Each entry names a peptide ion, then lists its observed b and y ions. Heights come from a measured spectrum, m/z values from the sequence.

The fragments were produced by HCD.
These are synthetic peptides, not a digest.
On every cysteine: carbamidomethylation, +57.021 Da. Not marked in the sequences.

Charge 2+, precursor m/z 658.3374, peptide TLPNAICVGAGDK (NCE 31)
147.11   2 [y1]
215.14   9 [b2]
319.16   3 [y3]
390.20   2 [y4]
447.22   10 [y5]
546.29   6 [y6]
551.27   100 [y11 2+]
607.81   1 [y12 2+]
706.32   30 [y7]
819.40   16 [y8]
890.44   22 [y9]
1004.48   16 [y10]
1101.54   31 [y11]

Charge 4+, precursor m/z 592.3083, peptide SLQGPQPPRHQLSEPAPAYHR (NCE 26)
175.12   5 [y1]
201.12   41 [b2]
312.18   3 [y2]
322.17   81 [y5 2+]
329.18   12 [b3]
386.20   5 [b4]
406.21   26 [y7 2+]
470.74   1 [y8 2+]
475.24   13 [y3]
476.26   3 [b13 3+]
546.28   17 [y4]
549.79   3 [b10 2+]
553.62   3 [y14 3+]
585.97   26 [y15 3+]
611.31   3 [b6]
613.82   6 [b11 2+]
643.33   100 [y5]
661.01   23 [y17 3+]
680.02   78 [y18 3+]
713.88   5 [b13 2+]
714.37   8 [y6]
722.70   41 [y19 3+]
778.40   26 [b14 2+]
811.42   42 [y7]
826.93   3 [b15 2+]
829.93   5 [y14 2+]
862.45   31 [b16 2+]
878.46   54 [y15 2+]
940.46   3 [y8]
946.49   3 [b18 2+]
991.01   3 [y17 2+]
1027.50   8 [y9]

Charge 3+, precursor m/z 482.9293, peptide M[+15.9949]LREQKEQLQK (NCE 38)
147.11   100 [y1]
275.17   30 [y2]
388.26   35 [y3]
417.23   28 [b3]
466.24   30 [b7 2+]
516.31   22 [y4]
530.27   25 [b8 2+]
546.27   44 [b4]
593.83   13 [y9 2+]
645.36   48 [y5]
650.37   15 [y10 2+]
674.33   79 [b5]
773.45   17 [y6]
802.42   15 [b6]
931.47   16 [b7]

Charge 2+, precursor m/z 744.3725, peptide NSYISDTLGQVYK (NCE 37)
147.11   19 [y1]
202.08   44 [b2]
310.18   34 [y2]
365.15   100 [b3]
409.24   21 [y3]
478.23   1 [b4]
537.30   10 [y4]
594.32   42 [y5]
707.41   13 [y6]
808.46   23 [y7]
923.48   13 [y8]
1010.52   62 [y9]
1123.60   20 [y10]
1286.66   6 [y11]

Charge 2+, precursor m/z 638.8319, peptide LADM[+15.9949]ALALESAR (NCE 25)
175.12   4 [y1]
185.13   17 [b2]
246.16   4 [y2]
300.16   16 [b3]
333.19   20 [y3]
447.19   23 [b4]
462.23   32 [y4]
489.26   7 [y9 2+]
518.23   33 [b5]
546.77   29 [y10 2+]
575.31   49 [y5]
582.29   10 [y11 2+]
631.31   21 [b6]
646.35   100 [y6]
702.35   12 [b7]
759.44   53 [y7]
815.43   5 [b8]
830.47   37 [y8]
944.48   3 [b9]
977.51   8 [y9]
1092.54   18 [y10]
1163.57   6 [y11]

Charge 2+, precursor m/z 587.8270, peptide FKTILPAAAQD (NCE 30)
134.04   25 [y1]
262.10   37 [y2]
276.17   22 [b2]
333.14   10 [y3]
377.22   7 [b3]
386.24   11 [b7 2+]
404.18   9 [y4]
421.76   23 [b8 2+]
457.28   6 [b9 2+]
490.30   18 [b4]
572.27   100 [y6]
603.39   33 [b5]
685.35   15 [y7]
700.44   7 [b6]
771.48   15 [b7]
842.51   38 [b8]
913.55   31 [b9]

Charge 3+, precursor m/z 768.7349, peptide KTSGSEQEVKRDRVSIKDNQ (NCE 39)
147.08   31 [y1]
230.15   12 [b2]
261.12   12 [y2]
504.24   22 [y4]
673.34   6 [b12 2+]
704.36   6 [y6]
729.41   16 [y12 2+]
793.93   6 [y13 2+]
857.96   16 [y14 2+]
900.98   22 [b16 2+]
922.48   16 [y15 2+]
966.00   19 [y16 2+]
994.51   22 [y17 2+]
1022.54   9 [b18 2+]
1038.03   94 [y18 2+]
1074.54   12 [b10]
1079.56   25 [b19 2+]
1088.55   100 [y19 2+]

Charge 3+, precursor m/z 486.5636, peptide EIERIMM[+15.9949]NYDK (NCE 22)
147.11   10 [y1]
243.13   3 [b2]
262.14   10 [y2]
343.64   10 [y5 2+]
409.16   13 [y6 2+]
425.20   8 [y3]
460.22   2 [b7 2+]
539.25   38 [y4]
543.76   76 [y8 2+]
608.28   96 [y9 2+]
664.82   2 [y10 2+]
686.28   100 [y5]
817.32   34 [y6]
930.41   3 [y7]

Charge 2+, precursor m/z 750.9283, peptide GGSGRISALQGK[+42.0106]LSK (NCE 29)
147.11   48 [y1]
234.14   100 [y2]
347.23   60 [y3]
400.22   5 [b9 2+]
415.20   8 [b5]
517.33   7 [y4]
528.29   5 [b6]
574.36   50 [y5]
577.82   48 [b12 2+]
615.32   8 [b7]
634.36   20 [b13 2+]
677.88   19 [b14 2+]
686.36   20 [b8]
702.41   21 [y6]
799.44   50 [b9]
815.50   8 [y7]
886.54   6 [y8]
927.50   77 [b10]
973.57   23 [y9]
984.52   45 [b11]
1086.65   15 [y10]
1154.63   95 [b12]
1267.71   84 [b13]
1354.74   34 [b14]